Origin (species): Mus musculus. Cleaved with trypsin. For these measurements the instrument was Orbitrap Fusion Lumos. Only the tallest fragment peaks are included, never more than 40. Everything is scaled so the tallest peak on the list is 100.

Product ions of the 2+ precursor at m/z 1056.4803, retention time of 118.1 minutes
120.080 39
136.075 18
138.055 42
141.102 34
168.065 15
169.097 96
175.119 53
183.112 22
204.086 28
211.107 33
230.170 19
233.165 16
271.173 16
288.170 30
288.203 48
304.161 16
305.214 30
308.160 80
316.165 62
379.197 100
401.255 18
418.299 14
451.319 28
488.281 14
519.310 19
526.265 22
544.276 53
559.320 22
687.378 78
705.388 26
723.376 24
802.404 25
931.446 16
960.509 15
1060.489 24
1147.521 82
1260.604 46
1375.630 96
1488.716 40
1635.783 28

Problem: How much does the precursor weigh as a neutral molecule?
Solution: With 1.00728 as the proton mass, (m/z − 1.00728) × 2 = 2110.946 Da.

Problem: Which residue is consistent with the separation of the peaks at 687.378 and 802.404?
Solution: The difference is 115.026, which corresponds to aspartate (D), residue mass 115.027.

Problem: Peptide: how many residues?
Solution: Residue count: 18.

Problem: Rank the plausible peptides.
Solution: (ac)-S(ph)VPAFIDISEEDQAAELR [almost certain, 99%]

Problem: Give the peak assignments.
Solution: 379.20 (b4-H3PO4), 169.10 (internal PA), 1375.63 (y12), 1147.52 (y10), 308.16 (b3-H3PO4), 687.38 (y6), 316.17 (internal PAF), 175.12 (y1), 544.28 (internal PAFID), 288.20 (y2), 1260.60 (y11), 1488.72 (y13), 120.08 (F immonium), 141.10 (internal PA-CO), 211.11 (b2-H3PO4), 1635.78 (y14), 802.40 (y7), 1060.49 (y9), 526.27 (b5-H3PO4), 559.32 (y5), 931.45 (y8), 271.17 (y2-NH3), 488.28 (y4)

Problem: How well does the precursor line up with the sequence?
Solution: A theoretical m/z of 1056.4803 puts the error at 0.0 ppm.